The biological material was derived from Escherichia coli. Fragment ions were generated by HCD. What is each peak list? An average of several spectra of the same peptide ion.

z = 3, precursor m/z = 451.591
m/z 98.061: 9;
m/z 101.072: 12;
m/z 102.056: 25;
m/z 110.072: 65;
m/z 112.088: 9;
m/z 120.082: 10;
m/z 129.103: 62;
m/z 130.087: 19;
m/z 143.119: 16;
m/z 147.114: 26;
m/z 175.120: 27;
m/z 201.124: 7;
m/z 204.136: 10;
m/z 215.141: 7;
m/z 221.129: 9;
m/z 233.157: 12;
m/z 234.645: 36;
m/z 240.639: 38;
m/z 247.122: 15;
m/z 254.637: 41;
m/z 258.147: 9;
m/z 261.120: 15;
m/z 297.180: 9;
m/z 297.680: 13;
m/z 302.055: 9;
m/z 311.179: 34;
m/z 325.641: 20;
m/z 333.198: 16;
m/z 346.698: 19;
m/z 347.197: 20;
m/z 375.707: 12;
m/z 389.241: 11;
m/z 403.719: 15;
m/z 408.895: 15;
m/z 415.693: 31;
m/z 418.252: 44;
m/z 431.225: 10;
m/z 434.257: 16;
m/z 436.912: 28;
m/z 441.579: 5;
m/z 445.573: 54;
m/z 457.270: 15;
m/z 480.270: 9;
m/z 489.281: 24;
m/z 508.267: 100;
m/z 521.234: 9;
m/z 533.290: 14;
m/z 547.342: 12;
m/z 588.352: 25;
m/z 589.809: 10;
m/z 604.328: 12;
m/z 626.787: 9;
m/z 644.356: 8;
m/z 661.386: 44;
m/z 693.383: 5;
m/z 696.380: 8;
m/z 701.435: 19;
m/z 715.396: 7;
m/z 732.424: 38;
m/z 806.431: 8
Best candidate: DRVHLANIMRK
P(correct): 0.99
Chemical formula: C57H101N21O15S; Calculated mass: 1351.7507 Da; Explained intensity: 44%; Protein: Bifunctional (p)ppGpp synthase/hydrolase SpoT (spoT, P0AG24); Taxon: Escherichia coli
Ion assignments: b4+ (508.267); imm(H) (110.072); y1-H2O+ (129.103); y5+ (661.386); b4++ (254.637); y6+ (732.424); b5++ (311.179); y1+ (147.114); b6++ (346.698); y1-NH3+ (130.087); y3+ (434.257); b7++ (403.719); b5-NH3+ (604.328); y4+ (547.342); a4+ (480.270); imm(R-NH3) (112.088); b7+ (806.431); y5-NH3+ (644.356); y6-NH3+ (715.396)